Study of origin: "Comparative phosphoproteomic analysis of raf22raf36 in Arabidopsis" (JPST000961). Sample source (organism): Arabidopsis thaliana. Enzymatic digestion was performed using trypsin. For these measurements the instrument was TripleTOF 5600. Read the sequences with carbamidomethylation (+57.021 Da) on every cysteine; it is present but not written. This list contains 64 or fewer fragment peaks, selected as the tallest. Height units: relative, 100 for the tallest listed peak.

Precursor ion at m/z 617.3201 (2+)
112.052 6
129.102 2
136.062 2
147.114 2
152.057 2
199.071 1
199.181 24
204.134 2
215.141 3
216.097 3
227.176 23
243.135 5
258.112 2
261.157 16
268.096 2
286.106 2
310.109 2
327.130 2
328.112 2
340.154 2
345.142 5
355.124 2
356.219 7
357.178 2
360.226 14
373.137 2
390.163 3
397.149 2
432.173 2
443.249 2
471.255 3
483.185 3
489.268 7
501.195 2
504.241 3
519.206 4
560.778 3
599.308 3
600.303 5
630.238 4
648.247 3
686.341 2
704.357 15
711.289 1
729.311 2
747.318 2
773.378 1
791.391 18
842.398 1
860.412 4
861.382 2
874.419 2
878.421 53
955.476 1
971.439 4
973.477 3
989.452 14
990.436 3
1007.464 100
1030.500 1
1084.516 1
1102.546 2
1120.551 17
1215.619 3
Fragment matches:
m/z 147.114: y1 +K
m/z 878.421: y7
m/z 1007.464: y8 +E
m/z 504.241: y8++
m/z 1120.551: y9 +L
m/z 560.778: y9++
m/z 227.176: b2 +LL
m/z 356.219: b3 +E
m/z 129.102: y1-H2O
m/z 989.452: y8-H2O
m/z 990.436: y8-NH3
m/z 1102.546: y9-H2O
m/z 199.181: a2
m/z 215.141: internal LE-CO
m/z 243.135: internal LE
Proposed peptides:
* LLEICLGQCK (prob. 40%)